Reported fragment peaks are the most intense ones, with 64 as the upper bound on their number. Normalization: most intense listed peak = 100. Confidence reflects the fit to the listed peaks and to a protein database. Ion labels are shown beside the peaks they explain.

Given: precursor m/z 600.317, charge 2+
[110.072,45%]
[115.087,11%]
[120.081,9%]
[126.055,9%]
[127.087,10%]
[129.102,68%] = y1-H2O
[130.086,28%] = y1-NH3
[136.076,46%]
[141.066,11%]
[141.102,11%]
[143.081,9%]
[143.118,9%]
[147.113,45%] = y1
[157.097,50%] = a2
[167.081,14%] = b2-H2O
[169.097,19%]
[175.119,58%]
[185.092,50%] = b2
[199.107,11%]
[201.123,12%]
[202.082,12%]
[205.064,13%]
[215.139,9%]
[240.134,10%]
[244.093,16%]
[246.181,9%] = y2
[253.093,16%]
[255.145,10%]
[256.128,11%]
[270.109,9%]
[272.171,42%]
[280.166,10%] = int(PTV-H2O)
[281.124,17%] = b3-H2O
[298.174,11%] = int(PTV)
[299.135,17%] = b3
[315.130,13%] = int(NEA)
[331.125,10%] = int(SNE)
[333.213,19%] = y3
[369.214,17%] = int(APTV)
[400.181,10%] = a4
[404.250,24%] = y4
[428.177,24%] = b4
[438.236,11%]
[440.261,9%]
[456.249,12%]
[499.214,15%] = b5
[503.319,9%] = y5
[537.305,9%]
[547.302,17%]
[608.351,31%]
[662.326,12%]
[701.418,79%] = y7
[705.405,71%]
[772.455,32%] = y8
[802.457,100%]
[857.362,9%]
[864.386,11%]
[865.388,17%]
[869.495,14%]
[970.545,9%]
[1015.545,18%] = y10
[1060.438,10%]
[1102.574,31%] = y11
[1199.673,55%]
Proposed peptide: PSNEAPTVASVK
P(correct): 99%
Competing matches: none close
Modifications: none
Molecular formula: C51H86N14O19
Intensity explained: 43%
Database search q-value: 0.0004
Source protein: SFRICE_006025 (LOC126911514, A0A2H1WWA6)
Species: Spodoptera frugiperda
Residues the ladder does not order: P6-T7

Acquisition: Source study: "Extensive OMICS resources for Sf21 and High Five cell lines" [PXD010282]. The study's record names Spodoptera frugiperda and Trichoplusia ni. Sample conditions: strain: Sf21; material: cells; extract: tryptic peptides, high pH reversed-phase prefractionated; method: MaxQuant Andromeda peak list, HCD FTMS. Protein cleavage by trypsin. Processing: isotope clusters collapsed and converted to charge 1; other peaks left as measured.